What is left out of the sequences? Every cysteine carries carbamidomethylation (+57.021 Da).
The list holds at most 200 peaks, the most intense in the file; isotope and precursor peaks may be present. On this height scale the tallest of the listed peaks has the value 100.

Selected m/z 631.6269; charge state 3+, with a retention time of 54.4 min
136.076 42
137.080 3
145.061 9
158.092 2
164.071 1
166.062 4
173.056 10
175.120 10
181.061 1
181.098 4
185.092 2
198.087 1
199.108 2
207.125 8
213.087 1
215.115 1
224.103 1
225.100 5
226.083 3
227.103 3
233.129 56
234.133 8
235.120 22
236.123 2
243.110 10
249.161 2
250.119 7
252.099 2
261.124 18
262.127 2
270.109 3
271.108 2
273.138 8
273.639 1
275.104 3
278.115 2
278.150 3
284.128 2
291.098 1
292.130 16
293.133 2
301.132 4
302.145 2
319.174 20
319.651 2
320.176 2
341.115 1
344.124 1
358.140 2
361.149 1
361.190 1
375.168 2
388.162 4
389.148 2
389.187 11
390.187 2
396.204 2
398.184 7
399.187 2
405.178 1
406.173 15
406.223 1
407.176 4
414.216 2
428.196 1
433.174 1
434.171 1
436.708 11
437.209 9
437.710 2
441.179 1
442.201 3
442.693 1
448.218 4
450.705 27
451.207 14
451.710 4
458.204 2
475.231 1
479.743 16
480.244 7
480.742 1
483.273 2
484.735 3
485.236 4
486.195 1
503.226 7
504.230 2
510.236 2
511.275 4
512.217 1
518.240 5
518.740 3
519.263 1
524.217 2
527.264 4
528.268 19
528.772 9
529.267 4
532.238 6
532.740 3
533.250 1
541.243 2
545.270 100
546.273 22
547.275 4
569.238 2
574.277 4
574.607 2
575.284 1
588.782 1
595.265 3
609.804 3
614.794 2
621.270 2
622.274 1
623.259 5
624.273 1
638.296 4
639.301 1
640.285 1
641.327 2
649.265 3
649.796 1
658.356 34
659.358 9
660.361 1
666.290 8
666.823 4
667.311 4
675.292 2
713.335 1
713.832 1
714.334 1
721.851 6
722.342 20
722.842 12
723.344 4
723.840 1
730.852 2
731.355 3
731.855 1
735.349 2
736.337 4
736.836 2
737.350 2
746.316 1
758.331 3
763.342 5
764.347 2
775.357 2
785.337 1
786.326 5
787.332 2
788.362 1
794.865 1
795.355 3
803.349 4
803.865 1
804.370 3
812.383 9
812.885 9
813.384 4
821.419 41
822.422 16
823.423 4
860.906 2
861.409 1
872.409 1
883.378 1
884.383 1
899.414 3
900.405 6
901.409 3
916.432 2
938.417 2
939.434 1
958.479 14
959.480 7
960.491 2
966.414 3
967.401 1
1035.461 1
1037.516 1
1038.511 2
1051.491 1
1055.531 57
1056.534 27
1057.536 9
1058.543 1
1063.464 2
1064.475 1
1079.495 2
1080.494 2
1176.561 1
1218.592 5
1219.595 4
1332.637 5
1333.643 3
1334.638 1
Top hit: GDPYQNYPHYIPEGSR [99%]
Formula: C85H117N23O27 | Monoisotopic mass: 1891.8489 Da | Precursor mass error: +5.2 ppm | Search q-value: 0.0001 | Order taken from the database: G1-D2, G14-S15
Identified fragments:
136.076,imm Y
137.080,imm Y isotope
145.061,a2
158.092,y1-NH3
173.056,b2
175.120,y1
185.092,DP-CO internal
199.108,PE-CO internal
207.125,PH-CO internal
213.087,DP internal
215.115,QN-CO internal
227.103,PE internal
233.129,PY-CO internal
234.133,PY-CO internal isotope
235.120,PH internal
236.123,PH internal isotope
243.110,QN internal
250.119,NY-CO internal
252.099,b3-H2O
261.124,PY internal
262.127,PY internal isotope
270.109,b3
273.138,y5(2+)
273.639,y5(2+) isotope
278.115,NY internal
292.130,YQ internal
293.133,YQ internal isotope
301.132,HY internal
302.145,y3-NH3
319.174,y3
320.176,y3 isotope
375.168,NYP internal
398.184,YPH internal
399.187,YPH internal isotope
405.178,a4
406.173,YQN internal
407.176,YQN internal isotope
414.216,HYI internal
433.174,b4
448.218,y4
479.743,y8(2+)
480.244,y8(2+) isotope
480.742,y8(2+) 2nd isotope
503.226,PYQN internal
504.230,PYQN internal isotope
519.263,y9-H2O(2+)
527.264,y5-H2O
528.268,y9(2+)
528.772,y9(2+) isotope
545.270,y5
546.273,y5 isotope
547.275,y5 2nd isotope
569.238,YQNY internal
574.277,y14(3+)
574.607,y14(3+) isotope
609.804,y10(2+)
641.327,y6-NH3
658.356,y6
659.358,y6 isotope
660.361,y6 2nd isotope
666.290,b11-NH3(2+)
666.823,y11(2+)
721.851,y12-H2O(2+)
722.342,y12-NH3(2+)
722.842,y12-NH3(2+) isotope
723.344,y12-NH3(2+) 2nd isotope
723.840,y12-NH3(2+) 3rd isotope
730.852,y12(2+)
731.355,y12(2+) isotope
731.855,y12(2+) 2nd isotope
763.342,PYQNYP internal
764.347,PYQNYP internal isotope
803.865,y13-NH3(2+)
812.383,y13(2+)
812.885,y13(2+) isotope
813.384,y13(2+) 2nd isotope
821.419,y7
822.422,y7 isotope
823.423,y7 2nd isotope
860.906,y14(2+)
861.409,y14(2+) isotope
958.479,y8
959.480,y8 isotope
960.491,y8 2nd isotope
1037.516,y9-H2O
1038.511,y9-NH3
1055.531,y9
1056.534,y9 isotope
1057.536,y9 2nd isotope
1058.543,y9 3rd isotope
1218.592,y10
1219.595,y10 isotope
1332.637,y11
1333.643,y11 isotope
1334.638,y11 2nd isotope

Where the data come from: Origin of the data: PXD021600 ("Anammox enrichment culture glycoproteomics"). The study covers Candidatus Kuenenia stuttgartensis and Candidatus Brocadia sapporoensis. Conditions of this sample: material: enrichment culture biomass. The enzyme used for digestion was trypsin. Spectra were recorded on Q Exactive using HCD fragmentation.